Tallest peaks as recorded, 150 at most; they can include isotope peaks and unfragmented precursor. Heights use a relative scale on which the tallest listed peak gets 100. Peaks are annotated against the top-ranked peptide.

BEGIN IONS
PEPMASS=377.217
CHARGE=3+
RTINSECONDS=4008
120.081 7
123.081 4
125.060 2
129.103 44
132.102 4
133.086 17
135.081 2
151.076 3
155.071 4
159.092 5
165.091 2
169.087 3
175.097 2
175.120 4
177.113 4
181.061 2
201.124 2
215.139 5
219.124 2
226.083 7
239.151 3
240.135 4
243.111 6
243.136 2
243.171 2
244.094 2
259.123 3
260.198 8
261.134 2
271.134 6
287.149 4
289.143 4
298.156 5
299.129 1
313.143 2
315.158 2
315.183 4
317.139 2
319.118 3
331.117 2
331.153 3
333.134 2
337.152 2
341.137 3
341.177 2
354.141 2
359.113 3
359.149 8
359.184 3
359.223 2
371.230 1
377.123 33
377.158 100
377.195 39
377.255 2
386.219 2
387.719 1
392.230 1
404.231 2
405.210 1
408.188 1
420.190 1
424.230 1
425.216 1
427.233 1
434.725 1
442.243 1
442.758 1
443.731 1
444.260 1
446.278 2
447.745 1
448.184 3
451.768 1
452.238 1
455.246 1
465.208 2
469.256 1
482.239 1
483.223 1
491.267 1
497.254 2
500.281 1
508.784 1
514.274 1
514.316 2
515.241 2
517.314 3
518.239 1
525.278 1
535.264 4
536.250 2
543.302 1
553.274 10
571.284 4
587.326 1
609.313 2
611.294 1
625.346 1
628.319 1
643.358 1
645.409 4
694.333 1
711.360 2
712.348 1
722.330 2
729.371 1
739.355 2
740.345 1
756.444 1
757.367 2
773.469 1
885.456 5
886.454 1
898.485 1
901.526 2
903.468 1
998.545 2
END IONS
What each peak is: 132.102 y1, 159.092 immonium W, 215.139 a2, 243.136 b2, 243.171 y2-NH3, 260.198 y2, 444.260 y7^2+, 446.278 y3, 491.267 b8-NH3^2+, 508.784 y8^2+, 517.314 y4, 645.409 y5, 756.444 y6-NH3, 773.469 y6, 998.545 b8
Candidate peptides:
1) IENQKAWKI [90%]
Formula: C52H84N14O14 | Bond coverage: 8 of 8 | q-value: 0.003 | Source protein: DNA topoisomerase 2-beta (TOP2B, Q02880) | Species: Homo sapiens | Residues whose order the peaks leave open: none

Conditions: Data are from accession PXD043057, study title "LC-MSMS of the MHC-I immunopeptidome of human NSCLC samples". Organism of origin: Homo sapiens. Recorded for this sample: material: lung tumor tissue; clinical group: non-small cell lung carcinoma; extract: MHC class I immunoprecipitation (W6/32), eluted peptides. These peptides were analyzed without prior protease digestion. Recorded on orbitrap.